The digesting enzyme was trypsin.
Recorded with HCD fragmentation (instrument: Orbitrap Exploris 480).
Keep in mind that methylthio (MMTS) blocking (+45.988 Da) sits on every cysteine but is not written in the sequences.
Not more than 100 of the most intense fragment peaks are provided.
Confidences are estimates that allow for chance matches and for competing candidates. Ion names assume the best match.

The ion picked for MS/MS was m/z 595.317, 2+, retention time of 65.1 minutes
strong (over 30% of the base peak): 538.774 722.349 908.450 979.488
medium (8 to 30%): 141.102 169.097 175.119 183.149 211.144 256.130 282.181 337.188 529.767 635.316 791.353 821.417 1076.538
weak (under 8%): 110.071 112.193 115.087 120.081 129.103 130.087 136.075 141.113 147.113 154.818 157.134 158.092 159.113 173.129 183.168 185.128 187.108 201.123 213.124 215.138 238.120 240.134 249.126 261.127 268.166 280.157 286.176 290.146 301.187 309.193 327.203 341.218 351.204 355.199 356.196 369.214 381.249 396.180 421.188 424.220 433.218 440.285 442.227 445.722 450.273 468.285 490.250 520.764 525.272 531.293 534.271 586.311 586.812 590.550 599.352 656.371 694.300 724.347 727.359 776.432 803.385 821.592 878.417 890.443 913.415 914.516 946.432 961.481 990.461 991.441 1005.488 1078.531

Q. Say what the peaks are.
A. 175.119 y1+ +R, 290.146 y2+ +D, 421.188 y3+ +M, 534.271 y4+ +I, 635.316 y5+ +T, 722.349 y6+ +S, 821.417 y7+ +V, 908.450 y8+ +S, 979.488 y9+ +A, 490.250 y9++, 1076.538 y10+ +P, 538.774 y10++, 211.144 b2+ +LP, 282.181 b3+ +A, 369.214 b4+ +S, 468.285 b5+ +V, 158.092 y1-NH3+, 890.443 y8-H2O+, 445.722 y8-H2O++, 961.481 y9-H2O+, 529.767 y10-H2O++, 351.204 b4-H2O+, 450.273 b5-H2O+, 183.149 a2+, 341.218 a4+, 440.285 a5+, 586.311 parent-H2O++, 141.102 internal PA-CO, 159.113 internal SV-CO, 169.097 internal PA, 187.108 internal SV, 215.138 internal TI, 238.120 internal PAS-H2O, 256.130 internal PAS, 355.199 internal PASV, 442.227 internal PASVS, 586.812 parent-H2O++ isotope

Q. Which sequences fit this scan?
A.
#1 LPASVSTIMDR - 0.99

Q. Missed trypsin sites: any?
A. None were missed.

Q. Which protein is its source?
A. Aminopeptidase N (Anpep, P15684), residues 532 to 542.